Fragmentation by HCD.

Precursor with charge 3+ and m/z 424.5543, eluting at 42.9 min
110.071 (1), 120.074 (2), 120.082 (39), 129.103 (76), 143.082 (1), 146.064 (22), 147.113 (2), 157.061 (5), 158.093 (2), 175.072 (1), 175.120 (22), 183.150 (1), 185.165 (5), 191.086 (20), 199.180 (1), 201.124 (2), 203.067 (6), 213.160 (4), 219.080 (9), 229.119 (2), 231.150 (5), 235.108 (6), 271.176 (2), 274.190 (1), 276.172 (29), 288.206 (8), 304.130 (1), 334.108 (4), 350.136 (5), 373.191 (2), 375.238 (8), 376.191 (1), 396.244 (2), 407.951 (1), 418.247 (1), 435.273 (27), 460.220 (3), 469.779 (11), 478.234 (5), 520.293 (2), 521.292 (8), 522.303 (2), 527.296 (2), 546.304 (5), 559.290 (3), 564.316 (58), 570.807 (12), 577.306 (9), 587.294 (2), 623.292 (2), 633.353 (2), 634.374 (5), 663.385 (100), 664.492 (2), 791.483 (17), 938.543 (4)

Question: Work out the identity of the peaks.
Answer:
| m/z | ion |
|---|---|
| 175.12 | y1 |
| 288.21 | y2 |
| 435.27 | y3 |
| 564.32 | y4 |
| 663.39 | y5 |
| 791.48 | y6 |
| 396.24 | y6(2+) |
| 938.54 | y7 |
| 469.78 | y7(2+) |
| 527.30 | y8(2+) |
| 570.81 | y9(2+) |
| 219.08 | b2 |
| 334.11 | b3 |
| 158.09 | y1-NH3 |
| 271.18 | y2-NH3 |
| 418.25 | y3-NH3 |
| 546.30 | y4-H2O |
| 191.09 | a2 |
| 175.07 | internal-SD-CO |
| 201.12 | internal-VE-CO |
| 203.07 | internal-SD |
| 229.12 | internal-VE |
| 276.17 | internal-FK |
| 350.14 | internal-SDF |
| 375.24 | internal-FKV |
| 376.19 | internal-VEF |
| 478.23 | internal-SDFK |
| 120.08 | imm F |

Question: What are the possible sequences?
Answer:
1. MSDFKVEFLR (99%)